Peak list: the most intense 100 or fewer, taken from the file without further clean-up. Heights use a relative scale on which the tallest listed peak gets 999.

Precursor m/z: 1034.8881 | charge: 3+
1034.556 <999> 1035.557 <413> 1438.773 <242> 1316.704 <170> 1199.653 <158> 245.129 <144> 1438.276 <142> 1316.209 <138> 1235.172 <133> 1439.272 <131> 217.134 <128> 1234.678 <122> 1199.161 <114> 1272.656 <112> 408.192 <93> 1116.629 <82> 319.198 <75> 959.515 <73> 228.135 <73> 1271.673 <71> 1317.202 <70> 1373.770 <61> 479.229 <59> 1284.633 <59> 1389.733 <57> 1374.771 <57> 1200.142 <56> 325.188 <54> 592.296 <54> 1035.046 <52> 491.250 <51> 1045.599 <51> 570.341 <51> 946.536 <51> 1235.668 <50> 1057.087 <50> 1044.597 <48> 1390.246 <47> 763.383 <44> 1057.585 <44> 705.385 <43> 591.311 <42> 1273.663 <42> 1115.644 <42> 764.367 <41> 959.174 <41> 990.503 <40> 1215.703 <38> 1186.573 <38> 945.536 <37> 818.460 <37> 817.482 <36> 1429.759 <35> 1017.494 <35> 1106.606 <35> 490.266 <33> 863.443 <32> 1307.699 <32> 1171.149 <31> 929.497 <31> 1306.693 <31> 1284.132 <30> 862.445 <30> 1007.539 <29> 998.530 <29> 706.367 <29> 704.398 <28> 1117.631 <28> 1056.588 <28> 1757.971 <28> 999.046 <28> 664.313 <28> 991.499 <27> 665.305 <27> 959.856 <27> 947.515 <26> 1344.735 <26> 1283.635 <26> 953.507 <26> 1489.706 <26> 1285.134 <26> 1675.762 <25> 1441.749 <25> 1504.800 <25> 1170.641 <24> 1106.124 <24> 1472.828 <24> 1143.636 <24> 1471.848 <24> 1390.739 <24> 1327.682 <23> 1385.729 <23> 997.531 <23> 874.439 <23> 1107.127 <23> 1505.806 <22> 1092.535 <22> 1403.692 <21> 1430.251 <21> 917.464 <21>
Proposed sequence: NLPFYAGQVVQQGLDKEVAVQLLTGN(+0.98)TAK, probability 95%
Formula: C139H224N36O44
Theoretical neutral mass: 3101.6397 Da
Matched intensity: 52%
Cleavages seen: 21 of 28
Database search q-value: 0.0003
Measured neutral mass: 3101.642 Da
Order taken from the database: N1-L2, G13-D15, G25-N26, T27-K29
Fragment matches: 319.198 y3+; 491.250 y5+; 592.296 y6+; 705.385 y7+; 818.460 y8+; 946.536 y9+; 1045.599 y10+; 1116.629 y11+; 1215.703 y12+; 1344.735 y13+; 1472.828 y14+; 1757.971 y17+; 1007.539 y19++; 1057.087 y20++; 1106.606 y21++; 1170.641 y22++; 1199.161 y23++; 1234.678 y24++; 1316.209 y25++; 1389.733 y26++; 1438.276 y27++; 228.135 b2+; 325.188 b3+; 706.367 b6+; 763.383 b7+; 990.503 b9+; 1306.693 b24++; 929.497 y9-NH3+; 998.530 y19-H2O++; 999.046 y19-NH3++; 1307.699 y25-NH3++; 1429.759 y27-NH3++; 1327.682 b12-H2O+; 217.134 internal PF-CO; 245.129 internal PF; 408.192 internal PFY; 479.229 internal PFYA; 664.313 internal PFYAGQ; 991.499 b9+ isotope; 1057.585 y20++ isotope; 1117.631 y11+ isotope; 1171.149 y22++ isotope; 1199.653 y23++ isotope; 1235.172 y24++ isotope; 1235.668 y24++ 2nd isotope; 1316.704 y25++ isotope; 1317.202 y25++ 2nd isotope; 1390.246 y26++ isotope; 1390.739 y26++ 2nd isotope; 1430.251 y27-NH3++ isotope; 1438.773 y27++ isotope; 1439.272 y27++ 2nd isotope

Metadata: The biological material was derived from Maribacter sp. MAR_2009_72. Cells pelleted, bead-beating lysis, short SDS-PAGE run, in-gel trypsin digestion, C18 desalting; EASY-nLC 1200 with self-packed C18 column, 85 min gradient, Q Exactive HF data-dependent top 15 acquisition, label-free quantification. For digestion, trypsin was used. Mass spectrometer Q Exactive HF, fragmentation HCD.